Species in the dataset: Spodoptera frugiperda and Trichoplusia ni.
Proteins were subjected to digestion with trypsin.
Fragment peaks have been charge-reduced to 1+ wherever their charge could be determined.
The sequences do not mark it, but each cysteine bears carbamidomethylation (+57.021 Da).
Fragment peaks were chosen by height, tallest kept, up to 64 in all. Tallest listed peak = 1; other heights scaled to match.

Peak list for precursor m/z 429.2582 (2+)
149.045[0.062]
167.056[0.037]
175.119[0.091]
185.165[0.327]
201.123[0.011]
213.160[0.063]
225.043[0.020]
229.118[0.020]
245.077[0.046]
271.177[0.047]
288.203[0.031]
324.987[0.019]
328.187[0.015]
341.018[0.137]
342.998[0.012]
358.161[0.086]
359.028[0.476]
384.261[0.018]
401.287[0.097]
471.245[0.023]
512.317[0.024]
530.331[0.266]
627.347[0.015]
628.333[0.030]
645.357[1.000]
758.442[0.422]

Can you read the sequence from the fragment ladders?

A neutral mass of 856.502 Da follows from the precursor at m/z 429.2582 with charge 2+.

Take water plus a proton (19.018) as the start and read the y series from the C-terminus:
y1 175.119: +156.101 = R
y2 288.203: +113.084 = L/I
y3 401.287: +113.084 = L/I
y4 530.331: +129.044 = E
y5 645.357: +115.026 = D
y6 758.442: +113.085 = L/I
Remainder from the last y ion to MH+: 99.07 = V

b ladder as read from the N-terminus, with a proton (1.007) as the base:
b2 213.160: +212.153 = a gap that fits L/I + V (order open)
b3 328.187: +115.027 = D

The matched peptide reads VLDELIR and has a calculated mass of 856.502 Da. Caveat: nothing in these steps tells L from I.

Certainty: high
Marked peaks: y1 (175.119) | a2 (185.165) | int LD-CO (201.123) | b2 (213.160) | int LD (229.118) | int DE (245.077) | y2-NH3 (271.177) | y2 (288.203) | b3 (328.187) | int LDE (358.161) | y3-NH3 (384.261) | y3 (401.287) | int LDEL (471.245) | y4-H2O (512.317) | y4 (530.331) | y5-H2O (627.347) | y5-NH3 (628.333) | y5 (645.357) | y6 (758.442)